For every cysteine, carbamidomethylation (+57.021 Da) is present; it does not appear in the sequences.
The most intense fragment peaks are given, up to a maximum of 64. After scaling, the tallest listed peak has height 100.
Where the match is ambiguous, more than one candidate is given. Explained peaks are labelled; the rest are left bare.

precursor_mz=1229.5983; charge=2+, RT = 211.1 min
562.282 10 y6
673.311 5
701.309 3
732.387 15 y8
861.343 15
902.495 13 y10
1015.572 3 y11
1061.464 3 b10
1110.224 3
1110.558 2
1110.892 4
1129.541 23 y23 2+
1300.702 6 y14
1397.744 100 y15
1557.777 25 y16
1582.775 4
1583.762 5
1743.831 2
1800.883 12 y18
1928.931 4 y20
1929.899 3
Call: TVPTMGAGWCPPGMLGIGIGGTAEK - 0.90
Theoretical neutral mass: 2457.1855 Da | Error: -1.4 ppm | Matched intensity: 83% | Bonds covered: 10 of 24 | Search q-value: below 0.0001 | Protein: Fumarate hydratase class I (PP_0897, Q88PF3) | Species: Pseudomonas putida

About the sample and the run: Sample organism: Pseudomonas putida KT2440. Recorded for this sample: strain: PaW85 (KT2440 isogenic); material: whole cells; genotype: rluA deletion; medium: M9 glucose + casamino acids; time: mid-log phase. For digestion, trypsin was used. Acquisition instrument: LTQ Orbitrap XL.